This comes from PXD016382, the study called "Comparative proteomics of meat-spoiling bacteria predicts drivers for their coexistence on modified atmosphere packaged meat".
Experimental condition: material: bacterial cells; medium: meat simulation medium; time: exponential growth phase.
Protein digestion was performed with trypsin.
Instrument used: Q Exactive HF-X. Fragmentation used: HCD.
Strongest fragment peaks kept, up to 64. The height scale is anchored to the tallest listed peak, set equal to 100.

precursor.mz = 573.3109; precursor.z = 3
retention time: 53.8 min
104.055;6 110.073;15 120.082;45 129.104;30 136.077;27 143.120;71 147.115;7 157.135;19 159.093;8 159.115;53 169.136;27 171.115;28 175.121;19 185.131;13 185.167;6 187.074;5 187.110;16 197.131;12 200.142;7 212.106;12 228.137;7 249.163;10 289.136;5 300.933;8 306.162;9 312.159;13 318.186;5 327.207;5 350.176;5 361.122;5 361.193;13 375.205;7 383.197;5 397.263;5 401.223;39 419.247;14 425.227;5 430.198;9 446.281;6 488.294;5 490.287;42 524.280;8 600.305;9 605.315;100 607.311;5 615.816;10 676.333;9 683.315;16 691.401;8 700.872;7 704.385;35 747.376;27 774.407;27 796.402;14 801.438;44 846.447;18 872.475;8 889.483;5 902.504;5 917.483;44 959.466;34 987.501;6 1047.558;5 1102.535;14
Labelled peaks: immonium M = 104.055; immonium F = 120.082; a2 = 143.120; int AL-CO = 157.135; int PV-CO = 169.136; b2 = 171.115; y1 = 175.121; int AL = 185.131; int DA = 187.074; int PV = 197.131; y2-NH3 = 289.136; y2 = 306.162; int PVD = 312.159; b3 = 318.186; b4 = 375.205; int DAPV = 383.197; y7^2 = 401.223; y3 = 419.247; int KDDA = 430.198; int FGLK = 446.281; b5 = 488.294; y4 = 490.287; y5 = 605.315; y11-NH3^2 = 607.311; y11^2 = 615.816; y13^2 = 700.872; y6 = 704.385; y14^2 = 774.407; y7 = 801.438; b8 = 846.447; y8 = 872.475; a9 = 889.483; b9 = 917.483; y9 = 987.501; y10 = 1102.535
Rank 1: AVFGLKDDAPVDALMR 0.99
Modifications: none
Molecular formula: C76H124N20O23S
Matched intensity: 66%
Bonds covered: 14 of 15
Neutral mass: 1716.911 Da
Residues whose order the peaks leave open: A1-V2
Likely also present: SVYLEEFMK (2+, m/z 573.29): y1 = 147.115; b2 = 187.110; b3 = 350.176; y3 = 425.227; y5 = 683.315; y6 = 796.402; y7 = 959.466